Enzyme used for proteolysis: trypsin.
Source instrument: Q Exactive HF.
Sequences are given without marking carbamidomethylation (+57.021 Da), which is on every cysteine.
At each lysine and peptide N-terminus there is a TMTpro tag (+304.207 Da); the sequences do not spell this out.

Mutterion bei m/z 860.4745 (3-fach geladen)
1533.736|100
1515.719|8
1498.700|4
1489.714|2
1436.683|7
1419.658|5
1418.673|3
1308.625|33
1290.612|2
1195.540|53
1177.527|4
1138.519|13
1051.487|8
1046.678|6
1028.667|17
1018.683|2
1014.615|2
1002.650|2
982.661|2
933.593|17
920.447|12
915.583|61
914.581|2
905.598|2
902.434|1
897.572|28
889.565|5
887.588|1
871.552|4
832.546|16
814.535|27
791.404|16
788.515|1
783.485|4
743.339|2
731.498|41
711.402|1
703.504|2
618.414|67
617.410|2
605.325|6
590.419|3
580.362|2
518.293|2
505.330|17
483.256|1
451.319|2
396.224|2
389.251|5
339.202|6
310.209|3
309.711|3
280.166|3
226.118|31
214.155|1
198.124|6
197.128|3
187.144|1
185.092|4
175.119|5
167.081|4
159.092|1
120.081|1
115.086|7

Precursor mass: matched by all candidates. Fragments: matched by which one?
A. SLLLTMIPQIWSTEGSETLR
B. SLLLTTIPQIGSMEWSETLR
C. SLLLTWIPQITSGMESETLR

Option B, SLLLTTIPQIGSMEWSETLR. b and y ions with a match: 9 for A, 18 for B and 8 for C.

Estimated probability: 0.99
Peak identities:
m/z 1533.736: y13
m/z 618.414: b3
m/z 915.583: b6-H2O
m/z 1195.540: y10
m/z 731.498: b4
m/z 1308.625: y11
m/z 226.118: int(PQ)
m/z 814.535: b5-H2O
m/z 1028.667: b7-H2O
m/z 933.593: b6
m/z 505.330: b2
m/z 832.546: b5
m/z 791.404: y6
m/z 1138.519: y9
m/z 920.447: y7
m/z 1051.487: y8
m/z 1515.719: y13-H2O
m/z 1436.683: y12
m/z 339.202: int(IPQ)
m/z 1046.678: b7
m/z 605.325: y5
m/z 198.124: int(PQ-CO)
m/z 175.119: y1
m/z 1419.658: y12-NH3
m/z 389.251: y3
m/z 1177.527: y10-H2O
m/z 1418.673: y12-H2O
m/z 590.419: a3
m/z 1290.612: y11-H2O
m/z 1018.683: a7
m/z 518.293: y4
m/z 396.224: int(PQIG)
m/z 703.504: a4
m/z 905.598: a6
m/z 159.092: imm W
m/z 902.434: y7-H2O
m/z 483.256: int(PQIGS)